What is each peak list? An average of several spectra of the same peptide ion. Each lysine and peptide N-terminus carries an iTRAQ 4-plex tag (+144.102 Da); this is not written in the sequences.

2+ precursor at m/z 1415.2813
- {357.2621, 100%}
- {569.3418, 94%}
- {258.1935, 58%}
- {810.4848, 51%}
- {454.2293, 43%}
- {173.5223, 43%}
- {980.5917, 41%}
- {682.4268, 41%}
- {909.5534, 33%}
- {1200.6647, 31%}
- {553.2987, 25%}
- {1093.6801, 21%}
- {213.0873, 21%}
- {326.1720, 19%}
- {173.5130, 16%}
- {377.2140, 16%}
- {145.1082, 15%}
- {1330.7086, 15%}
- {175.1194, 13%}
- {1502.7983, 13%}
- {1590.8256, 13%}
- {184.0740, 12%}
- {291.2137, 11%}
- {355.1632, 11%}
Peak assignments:
145.1082  intact tag
175.1194  y1
213.0873  int. PD
258.1935  b1
326.1720  int. PDI
355.1632  int. PQE
357.2621  b2
377.2140  y3
454.2293  int. PDIQ
553.2987  int. PDIQV
569.3418  b4
682.4268  b5
810.4848  b6
909.5534  b7
980.5917  b8
1093.6801  b9
1330.7086  y11
1502.7983  y13
Possible identities:
- LVPDIQVALFSATMPQEILELTTR (prob. 0.99)
Formula: C125[13C]3H213N30[15N]O38S
Residues whose order the peaks leave open: P3-D4, F10-S11, A12-T13, M14-L21

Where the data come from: Source species: Plasmodium falciparum. Ion dissociation was performed by HCD.